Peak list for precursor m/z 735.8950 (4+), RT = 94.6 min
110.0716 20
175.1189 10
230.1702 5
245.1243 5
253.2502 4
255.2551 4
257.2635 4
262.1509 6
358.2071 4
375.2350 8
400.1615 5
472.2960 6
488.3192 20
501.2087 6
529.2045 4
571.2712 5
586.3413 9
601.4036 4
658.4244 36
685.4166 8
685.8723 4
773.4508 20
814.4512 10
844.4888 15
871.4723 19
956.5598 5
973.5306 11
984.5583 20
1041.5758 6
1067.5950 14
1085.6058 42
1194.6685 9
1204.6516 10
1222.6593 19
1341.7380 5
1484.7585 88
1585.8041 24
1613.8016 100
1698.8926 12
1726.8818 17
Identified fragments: 175.1189 y1 +R; 262.1509 y2 +S; 375.2350 y3 +L; 488.3192 y4 +I; 601.4036 y5 +I; 658.4244 y6 +G; 773.4508 y7 +D; 844.4888 y8 +A; 973.5306 y9 +E; 472.2960 b2 +[TMT6plex]-IE; 586.3413 b3 +N; 814.4512 b5 +VE; 871.4723 b6 +G; 984.5583 b7 +L; 1085.6058 b8 +T; 1222.6593 b9 +H; 1484.7585 b11 +FD; 1613.8016 b12 +E; 1726.8818 b13 +I; 245.1243 y2-NH3; 358.2071 y3-NH3; 1067.5950 b8-H2O; 1204.6516 b9-H2O; 956.5598 a7; 1194.6685 a9; 1585.8041 a12; 1698.8926 a13; 400.1615 int(HFD); 501.2087 int(THFD); 529.2045 int(HFDE); 110.0716 imm H; 230.1702 tag ion
Possible identities:
- [TMT6plex]-IENVEGLTHFDEILQEADGIILSR, 0.99
Formula: C127[13C]4H211N32[15N]O43; Error: +2.2 ppm; Neutral mass: 2939.551 Da

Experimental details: The sample was obtained from Lathyrus oleraceus subsp. oleraceus. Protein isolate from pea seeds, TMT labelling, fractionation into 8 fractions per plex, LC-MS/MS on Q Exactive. Enzyme used for proteolysis: trypsin. MS instrument: Q Exactive.